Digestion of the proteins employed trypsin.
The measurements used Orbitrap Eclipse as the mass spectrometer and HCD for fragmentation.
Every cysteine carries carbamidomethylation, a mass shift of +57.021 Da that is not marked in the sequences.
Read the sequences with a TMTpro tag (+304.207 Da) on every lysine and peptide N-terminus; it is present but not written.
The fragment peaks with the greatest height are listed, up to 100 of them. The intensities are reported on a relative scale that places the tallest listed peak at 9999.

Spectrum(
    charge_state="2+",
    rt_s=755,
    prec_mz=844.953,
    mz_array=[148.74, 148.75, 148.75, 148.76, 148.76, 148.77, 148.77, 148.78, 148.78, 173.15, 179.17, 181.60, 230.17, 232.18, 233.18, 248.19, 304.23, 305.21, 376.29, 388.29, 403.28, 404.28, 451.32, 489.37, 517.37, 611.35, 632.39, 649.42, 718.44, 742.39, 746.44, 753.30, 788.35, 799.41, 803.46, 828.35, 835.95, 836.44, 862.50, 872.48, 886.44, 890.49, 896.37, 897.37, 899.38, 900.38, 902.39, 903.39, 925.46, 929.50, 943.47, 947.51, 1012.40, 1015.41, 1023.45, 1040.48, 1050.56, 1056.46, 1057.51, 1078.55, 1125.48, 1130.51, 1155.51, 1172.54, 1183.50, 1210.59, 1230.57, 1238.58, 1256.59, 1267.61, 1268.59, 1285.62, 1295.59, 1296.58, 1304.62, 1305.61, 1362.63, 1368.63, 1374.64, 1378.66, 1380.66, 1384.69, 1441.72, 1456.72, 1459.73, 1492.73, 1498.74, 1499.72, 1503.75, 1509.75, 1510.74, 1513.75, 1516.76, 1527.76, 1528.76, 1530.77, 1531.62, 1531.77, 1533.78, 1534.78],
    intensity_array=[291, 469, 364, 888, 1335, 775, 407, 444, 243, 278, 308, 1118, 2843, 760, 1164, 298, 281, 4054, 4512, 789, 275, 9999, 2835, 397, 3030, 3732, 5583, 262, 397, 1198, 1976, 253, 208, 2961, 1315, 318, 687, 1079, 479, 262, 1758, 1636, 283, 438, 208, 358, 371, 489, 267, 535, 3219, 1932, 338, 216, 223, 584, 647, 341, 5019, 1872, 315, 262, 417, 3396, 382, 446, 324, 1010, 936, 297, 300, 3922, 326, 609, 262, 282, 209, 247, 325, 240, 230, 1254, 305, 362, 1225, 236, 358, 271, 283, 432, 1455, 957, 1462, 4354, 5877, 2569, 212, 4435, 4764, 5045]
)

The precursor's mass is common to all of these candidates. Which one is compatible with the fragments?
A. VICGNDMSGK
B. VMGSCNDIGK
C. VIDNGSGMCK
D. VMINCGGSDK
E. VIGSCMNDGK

C, which is VIDNGSGMCK. b and y ions that find a matching peak: 6 for A, 4 for B, 18 for C, 4 for D and 6 for E.

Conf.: 99%
Fragment matches: whole tag (305.21) | a1+ (376.29) | b1+ (404.28) | y1+ (451.32) | a2+ (489.37) | b2+ (517.37) | y2+ (611.35) | b3+ (632.39) | a4+ (718.44) | y3+ (742.39) | b4+ (746.44) | y4+ (799.41) | b5+ (803.46) | p-H2O++ (835.95) | p-NH3++ (836.44) | a6+ (862.50) | b6-H2O+ (872.48) | y5+ (886.44) | b6+ (890.49) | y6-H2O+ (925.46) | b7-H2O+ (929.50) | y6+ (943.47) | b7+ (947.51) | y7-NH3+ (1040.48) | a8+ (1050.56) | y7+ (1057.51) | b8+ (1078.55) | y8-NH3+ (1155.51) | y8+ (1172.54) | a9+ (1210.59) | b9+ (1238.58) | y9-H2O+ (1267.61) | y9-NH3+ (1268.59) | y9+ (1285.62)